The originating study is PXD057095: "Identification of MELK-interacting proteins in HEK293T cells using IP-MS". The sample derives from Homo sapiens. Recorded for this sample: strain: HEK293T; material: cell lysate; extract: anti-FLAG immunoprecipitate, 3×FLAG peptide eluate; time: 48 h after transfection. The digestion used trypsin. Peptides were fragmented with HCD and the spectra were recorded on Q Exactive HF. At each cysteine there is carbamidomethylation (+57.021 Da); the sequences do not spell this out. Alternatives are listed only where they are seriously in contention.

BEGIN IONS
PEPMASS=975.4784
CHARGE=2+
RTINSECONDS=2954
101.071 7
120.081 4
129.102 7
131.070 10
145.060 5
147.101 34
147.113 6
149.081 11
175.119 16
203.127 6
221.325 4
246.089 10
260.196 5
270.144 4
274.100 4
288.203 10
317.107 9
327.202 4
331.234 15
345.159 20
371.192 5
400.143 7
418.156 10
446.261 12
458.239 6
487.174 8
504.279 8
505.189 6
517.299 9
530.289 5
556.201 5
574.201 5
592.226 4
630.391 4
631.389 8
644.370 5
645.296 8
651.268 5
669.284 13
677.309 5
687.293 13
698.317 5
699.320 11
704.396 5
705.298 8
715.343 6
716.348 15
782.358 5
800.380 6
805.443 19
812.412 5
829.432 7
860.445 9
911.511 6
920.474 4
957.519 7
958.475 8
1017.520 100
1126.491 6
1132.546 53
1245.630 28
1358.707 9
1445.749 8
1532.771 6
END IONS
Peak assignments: 175.119 -> y1+ | 288.203 -> y2+ | 504.279 -> y4+ | 704.396 -> y6+ | 805.443 -> y7+ | 920.474 -> y8+ | 1017.520 -> y9+ | 1132.546 -> y10+ | 1245.630 -> y11+ | 1358.707 -> y12+ | 1445.749 -> y13+ | 1532.771 -> y14+ | 145.060 -> b2+ | 317.107 -> b4+ | 418.156 -> b5+ | 505.189 -> b6+ | 592.226 -> b7+ | 705.298 -> b8+ | 400.143 -> b5-H2O+ | 487.174 -> b6-H2O+ | 574.201 -> b7-H2O+ | 687.293 -> b8-H2O+ | 800.380 -> b9-H2O+ | 677.309 -> a8+
Interpretation: GSGDTSSLIDPDTSLSELR 90%
Elemental formula: C79H132N22O35
Intensity explained: 52%
Cleavages seen: 14 of 18
Protein's organism: Homo sapiens